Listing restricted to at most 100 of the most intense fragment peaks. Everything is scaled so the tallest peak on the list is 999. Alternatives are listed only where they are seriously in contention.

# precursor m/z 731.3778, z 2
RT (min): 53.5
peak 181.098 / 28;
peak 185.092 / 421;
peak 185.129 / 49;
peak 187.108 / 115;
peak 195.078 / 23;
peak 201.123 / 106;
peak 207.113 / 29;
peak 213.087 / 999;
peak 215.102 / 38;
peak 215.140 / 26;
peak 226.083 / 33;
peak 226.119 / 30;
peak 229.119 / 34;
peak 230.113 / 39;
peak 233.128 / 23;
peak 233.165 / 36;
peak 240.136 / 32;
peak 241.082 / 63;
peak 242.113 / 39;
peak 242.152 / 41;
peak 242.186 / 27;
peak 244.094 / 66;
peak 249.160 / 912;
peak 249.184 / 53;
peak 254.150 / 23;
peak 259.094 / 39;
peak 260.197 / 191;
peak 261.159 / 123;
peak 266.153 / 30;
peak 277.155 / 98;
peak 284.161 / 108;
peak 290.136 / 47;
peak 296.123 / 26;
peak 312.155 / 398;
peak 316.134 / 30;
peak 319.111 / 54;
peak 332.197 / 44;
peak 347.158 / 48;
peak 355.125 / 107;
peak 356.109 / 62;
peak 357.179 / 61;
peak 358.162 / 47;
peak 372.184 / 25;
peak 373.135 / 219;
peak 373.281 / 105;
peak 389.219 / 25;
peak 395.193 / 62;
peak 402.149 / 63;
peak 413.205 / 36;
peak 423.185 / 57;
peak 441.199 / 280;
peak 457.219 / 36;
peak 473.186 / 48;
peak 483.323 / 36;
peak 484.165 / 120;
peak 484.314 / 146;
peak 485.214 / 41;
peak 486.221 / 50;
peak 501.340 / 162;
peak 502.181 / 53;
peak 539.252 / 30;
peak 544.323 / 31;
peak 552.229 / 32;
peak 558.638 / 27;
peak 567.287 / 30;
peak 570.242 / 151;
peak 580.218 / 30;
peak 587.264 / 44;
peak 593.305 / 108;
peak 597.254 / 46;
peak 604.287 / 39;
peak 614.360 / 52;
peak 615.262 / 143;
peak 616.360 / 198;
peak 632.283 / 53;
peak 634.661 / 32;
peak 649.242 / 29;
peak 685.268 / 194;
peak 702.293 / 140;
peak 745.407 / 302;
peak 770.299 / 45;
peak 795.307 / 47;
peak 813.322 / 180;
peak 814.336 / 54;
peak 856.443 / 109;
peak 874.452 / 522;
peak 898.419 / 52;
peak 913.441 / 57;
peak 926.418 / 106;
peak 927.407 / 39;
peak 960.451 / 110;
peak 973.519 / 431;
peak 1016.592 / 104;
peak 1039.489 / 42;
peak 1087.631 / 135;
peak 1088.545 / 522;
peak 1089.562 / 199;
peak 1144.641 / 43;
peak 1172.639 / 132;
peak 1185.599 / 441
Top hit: YLPDVEEDQLLK 0.99
Molecular formula: C66H104N14O23; Mass error: +0.8 ppm; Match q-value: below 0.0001; Source protein: fumarate hydratase (LMXM_24_0320, E9AWM1); Residues: 355-366; Protein's organism: Leishmania mexicana; Neutral mass: 1460.741 Da
What each peak is: 260.197 -> y2, 373.281 -> y3, 501.340 -> y4, 616.360 -> y5, 745.407 -> y6, 874.452 -> y7, 973.519 -> y8, 1088.545 -> y9, 1185.599 -> y10, 593.305 -> y10 2+, 277.155 -> b2, 242.186 -> y2-H2O, 484.314 -> y4-NH3, 856.443 -> y7-H2O, 249.160 -> a2, 312.155 -> int. PDV, 355.125 -> int. EDQ-H2O, 357.179 -> int. DQL, 358.162 -> int. VEE, 373.135 -> int. EDQ, 441.199 -> int. PDVE, 473.186 -> int. DVEE, 486.221 -> int. EDQL, 502.181 -> int. EEDQ, 570.242 -> int. PDVEE, 685.268 -> int. PDVEED

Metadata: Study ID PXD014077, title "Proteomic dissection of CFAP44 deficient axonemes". Taxonomy: Leishmania mexicana MHOM/GT/2001/U1103. Sample details: strain: MHOM/GT/2001/U1103 Cas9 T7; material: flagellar skeletons (axonemes) of promastigotes; genotype: parental (Cas9 T7); extract: detergent- and salt-insoluble flagellar skeleton fraction. Proteolysis: trypsin. Acquired on Q Exactive with HCD.